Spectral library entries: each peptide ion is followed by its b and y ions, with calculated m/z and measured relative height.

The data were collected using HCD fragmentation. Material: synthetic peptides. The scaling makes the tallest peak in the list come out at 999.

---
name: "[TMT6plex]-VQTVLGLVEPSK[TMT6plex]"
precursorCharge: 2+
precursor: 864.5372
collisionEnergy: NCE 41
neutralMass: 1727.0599
productMz: [1399.8358, 1271.7772, 1170.7295, 1168.7139, 1071.6611, 1039.6713, 958.5771, 940.6029, 901.5556, 827.5188, 788.4716, 770.4974, 689.4031, 657.4133, 560.3605, 558.3448, 463.3078, 457.2972, 376.2757, 329.2386]
intensity: [10, 20, 20, 80, 90, 100, 130, 240, 50, 430, 120, 240, 210, 440, 999, 569, 80, 450, 300, 420]
label: ["y11", "y10", "y9", "b9", "y8", "b8", "y7", "b7", "y6", "b6", "y5", "b5", "y4", "b4", "y3", "b3", "y2", "b2", "y1", "b1"]

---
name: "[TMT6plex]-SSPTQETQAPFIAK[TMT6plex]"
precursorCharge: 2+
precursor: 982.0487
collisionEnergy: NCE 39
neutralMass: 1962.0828
productMz: [1403.7004, 1256.6320, 1233.7041, 1159.5792, 1104.6615, 1088.5421, 1003.6138, 960.4836, 875.5552, 859.4359, 804.5181, 730.3933, 707.4653, 602.3347, 560.3969, 501.2870, 447.3128, 404.2343, 376.2757, 317.2022]
intensity: [40, 30, 20, 250, 50, 450, 40, 320, 280, 579, 959, 470, 110, 360, 350, 40, 909, 999, 879, 799]
label: ["b11", "b10", "y9", "b9", "y8", "b8", "y7", "b7", "y6", "b6", "y5", "b5", "y4", "b4", "y3", "b3", "y2", "b2", "y1", "b1"]

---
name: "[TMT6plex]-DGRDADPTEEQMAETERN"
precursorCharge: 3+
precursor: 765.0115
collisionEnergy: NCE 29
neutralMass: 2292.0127
productMz: [1434.6166, 1107.4735, 978.4309, 887.8912, 859.4107, 850.3723, 823.3699, 787.8513, 722.3311, 719.3318, 658.3018, 648.2947, 593.7805, 519.2521, 430.2090, 345.1971, 337.1770, 289.1619]
intensity: [125, 11, 11, 23, 23, 23, 11, 23, 57, 23, 34, 11, 23, 23, 999, 23, 45, 11]
label: ["y12", "y9", "y8", "b14++", "b6", "y7", "b13++", "b12++", "b11++", "y6", "b10++", "y5", "b9++", "y4", "b6++", "b1", "b4++", "y2"]

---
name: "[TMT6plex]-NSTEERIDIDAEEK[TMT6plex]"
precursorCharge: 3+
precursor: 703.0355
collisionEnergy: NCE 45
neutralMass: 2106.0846
productMz: [1402.7012, 1174.5901, 1161.6200, 1048.5360, 946.4791, 933.5090, 882.4467, 866.4153, 820.4250, 801.8940, 790.3781, 737.3727, 723.8855, 705.3980, 701.8542, 661.3354, 659.3642, 634.3609, 587.7987, 532.2928, 530.2852, 505.3183, 473.7432, 431.2452, 376.2757, 344.2131, 253.1628]
intensity: [80, 180, 90, 170, 130, 190, 30, 40, 320, 70, 519, 30, 60, 629, 350, 999, 30, 310, 569, 549, 40, 519, 280, 390, 869, 589, 20]
label: ["b10", "b8", "y8", "y7", "b6", "y6", "y13++", "b13++", "y5", "b12++", "b5", "b11++", "y10++", "y4", "b10++", "b4", "y9++", "y3", "b8++", "b3", "b7++", "y2", "b6++", "b2", "y1", "b1", "y2++"]

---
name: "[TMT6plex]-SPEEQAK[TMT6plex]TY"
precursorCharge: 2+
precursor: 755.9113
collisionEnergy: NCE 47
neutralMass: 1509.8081
productMz: [1194.6204, 1097.5676, 968.5250, 871.4359, 839.4824, 800.3987, 711.4238, 672.3402, 640.3867, 543.2976, 414.2550, 317.2022, 283.1288, 182.0812]
intensity: [50, 20, 50, 90, 60, 300, 160, 390, 210, 370, 40, 999, 20, 20]
label: ["y8", "y7", "y6", "b6", "y5", "b5", "y4", "b4", "y3", "b3", "b2", "b1", "y2", "y1"]

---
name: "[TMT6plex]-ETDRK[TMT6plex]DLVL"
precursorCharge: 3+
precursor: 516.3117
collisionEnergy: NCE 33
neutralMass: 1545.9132
productMz: [708.4166, 602.3403, 575.2874, 544.3373, 486.8238, 460.2605, 366.1979, 359.2128, 231.1703, 132.1019]
intensity: [53, 158, 421, 158, 999, 158, 158, 158, 158, 158]
label: ["b8++", "b6++", "b3", "y7++", "y6++", "b2", "b4++", "b1", "y2", "y1"]

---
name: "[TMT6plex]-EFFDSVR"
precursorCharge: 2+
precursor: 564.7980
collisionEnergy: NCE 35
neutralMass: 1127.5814
productMz: [855.4086, 770.3832, 768.3766, 653.3496, 623.3148, 506.2812, 476.2463, 361.2194, 359.2128, 274.1874, 175.1190]
intensity: [380, 200, 829, 110, 50, 180, 40, 779, 240, 60, 999]
label: ["b5", "y6", "b4", "b3", "y5", "b2", "y4", "y3", "b1", "y2", "y1"]

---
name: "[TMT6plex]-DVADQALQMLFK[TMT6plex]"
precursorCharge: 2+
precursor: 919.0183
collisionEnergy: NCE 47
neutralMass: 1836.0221
productMz: [1070.5680, 942.5094, 895.5273, 829.4253, 767.4687, 758.3882, 636.4282, 630.3297, 523.3442, 515.3027, 444.2656, 376.2757, 345.1971]
intensity: [40, 60, 10, 220, 30, 280, 60, 649, 160, 190, 300, 240, 999]
label: ["b8", "b7", "y5", "b6", "y4", "b5", "y3", "b4", "y2", "b3", "b2", "y1", "b1"]

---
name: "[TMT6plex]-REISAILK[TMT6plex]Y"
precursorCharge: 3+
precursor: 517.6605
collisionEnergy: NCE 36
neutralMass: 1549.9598
productMz: [1036.6604, 1012.6353, 923.5764, 899.5512, 836.5443, 786.4671, 765.5072, 715.4300, 685.4502, 652.4232, 628.3979, 539.3391, 506.8213, 450.2792, 393.7372, 358.2186, 314.7026, 258.1606, 193.6393, 182.0812]
intensity: [40, 170, 90, 340, 90, 470, 200, 120, 80, 999, 20, 969, 300, 440, 430, 170, 40, 130, 40, 110]
label: ["y7", "b7", "y6", "b6", "y5", "b5", "y4", "b4", "b8++", "y3", "b3", "y2", "b7++", "b6++", "b5++", "b4++", "b3++", "b2++", "b1++", "y1"]

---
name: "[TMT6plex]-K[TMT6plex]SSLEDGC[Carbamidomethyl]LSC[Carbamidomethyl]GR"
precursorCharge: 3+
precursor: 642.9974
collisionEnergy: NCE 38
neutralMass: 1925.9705
productMz: [1340.5569, 1253.5249, 1166.4929, 1053.4088, 924.3662, 876.9367, 809.3393, 768.4106, 752.3178, 724.8946, 668.3526, 592.2872, 588.3373, 587.4281, 559.8265, 502.3130, 479.2031, 437.7917, 392.1711, 381.2497, 337.7337, 294.2177, 232.1404, 175.1190]
intensity: [136, 45, 91, 182, 227, 136, 954, 91, 91, 182, 636, 136, 318, 45, 999, 409, 227, 272, 91, 500, 136, 136, 91, 454]
label: ["y12", "y11", "y10", "y9", "y8", "b12++", "y7", "b10++", "y6", "b9++", "b8++", "y5", "b7++", "b1", "b6++", "b5++", "y4", "b4++", "y3", "b3++", "b2++", "b1++", "y2", "y1"]

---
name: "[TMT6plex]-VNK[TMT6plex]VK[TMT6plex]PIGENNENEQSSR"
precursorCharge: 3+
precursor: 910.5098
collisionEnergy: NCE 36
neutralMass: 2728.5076
productMz: [1830.9143, 1473.6565, 1376.6036, 1278.2052, 1263.5197, 1256.8657, 1234.6892, 1206.4982, 1201.1454, 1191.1732, 1144.1239, 1127.1439, 1077.4556, 1062.6227, 1005.6012, 965.4950, 963.4126, 941.0799, 915.9608, 884.0584, 849.3697, 827.0370, 800.5394, 762.5157, 737.3318, 734.0049, 720.3271, 677.4629, 628.9365, 606.2842, 477.2416, 450.3076, 443.2816, 400.7733, 349.1830, 329.2386, 262.1510, 175.1190]
intensity: [30, 599, 40, 340, 360, 100, 30, 60, 230, 40, 40, 150, 210, 90, 170, 70, 100, 90, 160, 110, 80, 90, 180, 60, 50, 290, 230, 30, 999, 50, 270, 60, 50, 80, 80, 180, 50, 230]
label: ["y14", "y13", "y12", "b17++", "y11", "b5", "b16++", "y10", "y17++", "b15++", "y16++", "b14++", "y9", "b13++", "b12++", "y15++", "y8", "b11++", "y14++", "b10++", "y7", "b9++", "b3", "b8++", "y13++", "b7++", "y6", "b6++", "b5++", "y5", "y4", "b4++", "b2", "b3++", "y3", "b1", "y2", "y1"]